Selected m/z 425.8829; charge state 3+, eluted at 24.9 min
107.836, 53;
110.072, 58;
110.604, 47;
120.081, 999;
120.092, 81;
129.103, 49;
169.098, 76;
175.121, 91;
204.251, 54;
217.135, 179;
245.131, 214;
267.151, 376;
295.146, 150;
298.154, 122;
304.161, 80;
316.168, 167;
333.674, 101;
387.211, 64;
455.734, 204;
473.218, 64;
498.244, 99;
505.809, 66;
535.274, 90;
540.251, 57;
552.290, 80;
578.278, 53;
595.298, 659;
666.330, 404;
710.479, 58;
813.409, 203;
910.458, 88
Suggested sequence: FFAPFAPGHER (confident)
Modified residues: none; Formula: C62H82N16O14; Precursor mass error: +5.7 ppm; Matched intensity: 85%; Bond coverage: 8 of 10; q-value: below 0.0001; Protein match: histidine kinase (C3Y92_03160, A0A4V0YQH2); Residues: 428-438; Residues the ladder does not order: G8-H9
What each peak is:
mz,ion
110.072,H immonium
120.081,F immonium
169.098,internal-AP
175.121,y1
217.135,internal-PF-CO
245.131,internal-PF
267.151,a2
295.146,b2
298.154,y5 2+
304.161,y2
316.168,internal-FAP
333.674,y6 2+
455.734,y8 2+
498.244,y4
578.278,y5-NH3
595.298,y5
666.330,y6
813.409,y7
910.458,y8

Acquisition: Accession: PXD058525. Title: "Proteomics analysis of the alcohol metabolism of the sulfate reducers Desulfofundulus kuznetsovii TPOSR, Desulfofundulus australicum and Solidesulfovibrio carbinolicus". Experimental condition: material: cells; genotype: wild type; treatment: electron donor: ethanol; dose: 20 mM; medium: sulfate basal medium with cobalt and vitamin B12; time: mid-exponential phase. The digest was prepared with trypsin. Note that the data were acquired on Orbitrap Exploris 480 with HCD fragmentation.